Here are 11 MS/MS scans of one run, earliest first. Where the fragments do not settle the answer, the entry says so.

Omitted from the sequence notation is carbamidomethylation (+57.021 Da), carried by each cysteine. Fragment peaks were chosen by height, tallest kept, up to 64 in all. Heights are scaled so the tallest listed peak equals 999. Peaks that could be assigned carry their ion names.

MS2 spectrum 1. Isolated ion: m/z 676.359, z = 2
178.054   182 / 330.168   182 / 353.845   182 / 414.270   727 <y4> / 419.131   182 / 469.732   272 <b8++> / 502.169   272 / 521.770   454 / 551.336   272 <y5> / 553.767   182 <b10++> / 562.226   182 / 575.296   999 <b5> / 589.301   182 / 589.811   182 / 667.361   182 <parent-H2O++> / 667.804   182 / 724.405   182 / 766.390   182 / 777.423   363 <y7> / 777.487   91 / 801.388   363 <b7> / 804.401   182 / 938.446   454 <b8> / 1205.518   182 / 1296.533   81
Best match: VFRGDPEHPAVK (high)
Formula: C61H94N18O17 | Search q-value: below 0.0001

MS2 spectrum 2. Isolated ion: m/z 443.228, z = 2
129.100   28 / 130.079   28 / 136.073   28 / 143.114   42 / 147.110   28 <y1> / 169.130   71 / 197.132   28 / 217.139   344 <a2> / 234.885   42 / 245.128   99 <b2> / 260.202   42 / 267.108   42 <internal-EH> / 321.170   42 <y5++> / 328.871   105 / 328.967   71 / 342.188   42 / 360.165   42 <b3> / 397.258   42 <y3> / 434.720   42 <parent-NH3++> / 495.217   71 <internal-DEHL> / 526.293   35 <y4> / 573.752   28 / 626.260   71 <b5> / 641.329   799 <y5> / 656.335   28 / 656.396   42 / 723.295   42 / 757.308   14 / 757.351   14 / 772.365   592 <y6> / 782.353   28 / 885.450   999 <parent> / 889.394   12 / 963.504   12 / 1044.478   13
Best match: LMDEHLK (very high)
Formula: C38H64N10O12S | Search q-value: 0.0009

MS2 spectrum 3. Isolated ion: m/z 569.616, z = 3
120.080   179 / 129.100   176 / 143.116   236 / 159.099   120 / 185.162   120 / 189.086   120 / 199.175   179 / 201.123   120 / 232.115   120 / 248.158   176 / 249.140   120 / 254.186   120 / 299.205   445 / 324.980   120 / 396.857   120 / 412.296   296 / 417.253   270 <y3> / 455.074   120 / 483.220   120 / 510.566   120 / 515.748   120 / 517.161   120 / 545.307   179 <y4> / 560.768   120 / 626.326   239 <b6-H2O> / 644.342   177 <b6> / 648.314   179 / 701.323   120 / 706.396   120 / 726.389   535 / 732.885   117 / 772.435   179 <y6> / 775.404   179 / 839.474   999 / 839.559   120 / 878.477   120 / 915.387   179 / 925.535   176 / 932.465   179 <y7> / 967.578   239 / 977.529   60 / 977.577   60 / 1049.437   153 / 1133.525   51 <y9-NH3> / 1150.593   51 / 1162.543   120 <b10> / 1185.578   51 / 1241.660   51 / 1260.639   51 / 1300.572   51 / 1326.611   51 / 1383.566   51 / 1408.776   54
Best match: SRAELSMCNLQLER (high)
Formula: C68H119N23O24S2 | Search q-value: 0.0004

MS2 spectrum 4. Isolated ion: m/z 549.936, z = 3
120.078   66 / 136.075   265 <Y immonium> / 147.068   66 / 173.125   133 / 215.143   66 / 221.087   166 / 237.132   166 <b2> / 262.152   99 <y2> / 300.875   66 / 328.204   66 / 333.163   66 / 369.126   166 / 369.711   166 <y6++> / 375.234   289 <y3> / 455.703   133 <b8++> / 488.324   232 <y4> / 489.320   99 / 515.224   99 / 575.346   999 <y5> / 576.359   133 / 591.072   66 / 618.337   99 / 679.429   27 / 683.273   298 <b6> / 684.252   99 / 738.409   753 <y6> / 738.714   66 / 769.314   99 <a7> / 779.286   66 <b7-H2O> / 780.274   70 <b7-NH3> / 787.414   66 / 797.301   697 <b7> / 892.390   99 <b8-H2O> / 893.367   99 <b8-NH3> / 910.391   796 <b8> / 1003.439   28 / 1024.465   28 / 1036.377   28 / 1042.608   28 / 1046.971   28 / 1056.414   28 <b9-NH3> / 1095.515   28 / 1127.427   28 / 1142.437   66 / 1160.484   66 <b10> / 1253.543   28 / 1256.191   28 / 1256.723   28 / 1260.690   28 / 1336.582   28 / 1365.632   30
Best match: HVDESDNLYSLISR (very high)
Formula: C70H110N20O26 | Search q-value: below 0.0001

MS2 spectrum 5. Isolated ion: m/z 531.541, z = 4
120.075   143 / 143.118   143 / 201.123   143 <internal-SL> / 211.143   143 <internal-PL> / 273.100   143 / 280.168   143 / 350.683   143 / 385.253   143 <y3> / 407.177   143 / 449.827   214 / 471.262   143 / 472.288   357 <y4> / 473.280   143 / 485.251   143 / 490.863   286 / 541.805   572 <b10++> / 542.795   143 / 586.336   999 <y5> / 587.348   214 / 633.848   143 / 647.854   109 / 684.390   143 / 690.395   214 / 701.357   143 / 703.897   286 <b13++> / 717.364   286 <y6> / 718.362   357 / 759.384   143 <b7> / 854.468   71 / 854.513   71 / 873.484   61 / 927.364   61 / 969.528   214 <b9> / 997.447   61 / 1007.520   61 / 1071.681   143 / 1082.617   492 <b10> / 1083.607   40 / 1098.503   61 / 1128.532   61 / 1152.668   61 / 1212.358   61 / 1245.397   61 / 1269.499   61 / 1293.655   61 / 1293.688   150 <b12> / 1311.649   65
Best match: KTYASHAPLLPNLMNSLPR (high)
Formula: C95H155N27O26S | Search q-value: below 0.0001

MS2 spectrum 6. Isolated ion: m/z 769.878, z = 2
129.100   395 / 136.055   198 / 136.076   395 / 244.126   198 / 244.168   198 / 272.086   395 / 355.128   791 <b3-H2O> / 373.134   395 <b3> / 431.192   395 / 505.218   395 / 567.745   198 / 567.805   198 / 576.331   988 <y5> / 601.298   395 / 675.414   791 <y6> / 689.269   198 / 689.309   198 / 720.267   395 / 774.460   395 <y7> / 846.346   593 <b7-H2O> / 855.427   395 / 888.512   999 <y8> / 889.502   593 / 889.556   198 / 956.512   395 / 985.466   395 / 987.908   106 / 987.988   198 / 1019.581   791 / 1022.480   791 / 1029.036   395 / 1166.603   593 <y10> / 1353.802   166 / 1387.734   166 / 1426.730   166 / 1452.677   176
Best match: EDQFMNVVSTLQK (high)
Formula: C66H107N17O23S | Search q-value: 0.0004

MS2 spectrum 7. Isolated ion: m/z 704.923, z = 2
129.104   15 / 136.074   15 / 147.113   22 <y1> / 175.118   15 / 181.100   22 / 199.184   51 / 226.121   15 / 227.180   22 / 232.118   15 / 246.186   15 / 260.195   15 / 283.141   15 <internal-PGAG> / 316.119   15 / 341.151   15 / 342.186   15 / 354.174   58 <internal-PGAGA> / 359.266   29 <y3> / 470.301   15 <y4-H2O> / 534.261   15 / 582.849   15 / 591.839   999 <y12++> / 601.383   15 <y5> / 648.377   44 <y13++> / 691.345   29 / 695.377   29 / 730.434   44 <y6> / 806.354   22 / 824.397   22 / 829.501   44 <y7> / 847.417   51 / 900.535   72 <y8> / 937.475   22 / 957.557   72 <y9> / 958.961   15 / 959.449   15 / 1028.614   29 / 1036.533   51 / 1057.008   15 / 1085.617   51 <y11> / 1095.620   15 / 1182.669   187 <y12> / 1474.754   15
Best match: LLPGAGAVEIELVK (very high)
Formula: C65H113N15O19 | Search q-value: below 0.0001

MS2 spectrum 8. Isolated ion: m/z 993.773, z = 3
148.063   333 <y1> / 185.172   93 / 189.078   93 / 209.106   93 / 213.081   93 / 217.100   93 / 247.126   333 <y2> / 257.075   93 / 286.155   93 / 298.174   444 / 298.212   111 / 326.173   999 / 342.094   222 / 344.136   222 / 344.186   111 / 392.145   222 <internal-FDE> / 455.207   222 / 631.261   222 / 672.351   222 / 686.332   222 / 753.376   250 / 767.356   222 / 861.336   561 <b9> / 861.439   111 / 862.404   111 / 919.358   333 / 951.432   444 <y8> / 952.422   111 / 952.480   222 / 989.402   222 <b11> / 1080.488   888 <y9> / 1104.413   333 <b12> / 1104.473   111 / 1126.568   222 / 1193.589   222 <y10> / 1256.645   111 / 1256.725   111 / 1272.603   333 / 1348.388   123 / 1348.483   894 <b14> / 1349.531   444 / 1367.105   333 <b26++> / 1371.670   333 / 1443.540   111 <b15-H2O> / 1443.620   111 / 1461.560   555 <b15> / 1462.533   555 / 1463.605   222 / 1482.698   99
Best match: TPSM(+15.99)GGENAGADEDIPDLIEGQKFDEVE (high)
Formula: C124H191N31O52S | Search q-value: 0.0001

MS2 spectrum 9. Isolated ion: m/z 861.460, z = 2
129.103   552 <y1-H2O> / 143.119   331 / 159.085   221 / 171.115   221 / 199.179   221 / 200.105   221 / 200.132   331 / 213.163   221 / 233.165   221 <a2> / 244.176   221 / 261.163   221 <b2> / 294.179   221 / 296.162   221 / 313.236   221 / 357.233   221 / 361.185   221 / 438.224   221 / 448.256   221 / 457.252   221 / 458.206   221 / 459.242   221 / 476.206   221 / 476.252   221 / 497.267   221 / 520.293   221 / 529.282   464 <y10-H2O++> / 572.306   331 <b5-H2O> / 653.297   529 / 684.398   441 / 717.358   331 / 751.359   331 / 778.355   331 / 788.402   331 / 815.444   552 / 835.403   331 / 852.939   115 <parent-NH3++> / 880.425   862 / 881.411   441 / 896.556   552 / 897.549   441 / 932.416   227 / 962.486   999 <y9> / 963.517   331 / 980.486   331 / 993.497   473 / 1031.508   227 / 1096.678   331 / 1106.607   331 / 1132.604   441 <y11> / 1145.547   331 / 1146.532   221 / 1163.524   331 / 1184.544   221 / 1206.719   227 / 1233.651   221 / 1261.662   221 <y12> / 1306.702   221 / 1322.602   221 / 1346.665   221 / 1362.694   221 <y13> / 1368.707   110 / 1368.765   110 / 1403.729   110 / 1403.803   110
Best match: FIVTEGLFANTGDLPK (high)
Formula: C80H124N18O24 | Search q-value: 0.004

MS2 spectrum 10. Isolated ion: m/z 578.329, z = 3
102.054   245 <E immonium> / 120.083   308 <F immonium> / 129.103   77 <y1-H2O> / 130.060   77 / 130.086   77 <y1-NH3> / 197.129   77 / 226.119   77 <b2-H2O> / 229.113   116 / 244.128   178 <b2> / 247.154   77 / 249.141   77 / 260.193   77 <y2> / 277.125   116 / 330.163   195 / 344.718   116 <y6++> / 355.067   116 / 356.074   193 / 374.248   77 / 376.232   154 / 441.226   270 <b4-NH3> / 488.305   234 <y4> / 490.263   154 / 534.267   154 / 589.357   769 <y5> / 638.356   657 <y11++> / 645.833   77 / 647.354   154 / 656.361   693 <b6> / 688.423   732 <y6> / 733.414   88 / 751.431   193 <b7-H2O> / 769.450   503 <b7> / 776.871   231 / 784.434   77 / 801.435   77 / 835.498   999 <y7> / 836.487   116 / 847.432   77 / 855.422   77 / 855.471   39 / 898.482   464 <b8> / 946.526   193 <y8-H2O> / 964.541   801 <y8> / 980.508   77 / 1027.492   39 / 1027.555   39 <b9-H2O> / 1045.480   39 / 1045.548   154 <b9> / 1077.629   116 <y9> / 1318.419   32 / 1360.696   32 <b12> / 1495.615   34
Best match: DKLTPTIEFVTDIIK (very high)
Formula: C80H133N17O25 | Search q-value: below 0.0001

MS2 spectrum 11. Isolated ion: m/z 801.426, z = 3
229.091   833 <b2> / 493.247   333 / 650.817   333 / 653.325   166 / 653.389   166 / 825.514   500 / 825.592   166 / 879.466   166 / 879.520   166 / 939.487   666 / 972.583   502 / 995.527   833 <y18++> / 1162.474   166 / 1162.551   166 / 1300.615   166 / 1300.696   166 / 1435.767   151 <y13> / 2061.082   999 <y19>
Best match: NNIAIDVINFGEEAVNTAKLEK (low)

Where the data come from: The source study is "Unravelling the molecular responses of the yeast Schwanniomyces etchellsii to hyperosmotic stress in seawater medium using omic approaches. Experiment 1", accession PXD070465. The sample: organism: Schwanniomyces etchellsii; strain: CECT 11406; material: yeast cells. Cleaved with trypsin. Measurements were performed with TripleTOF 6600+ as the instrument.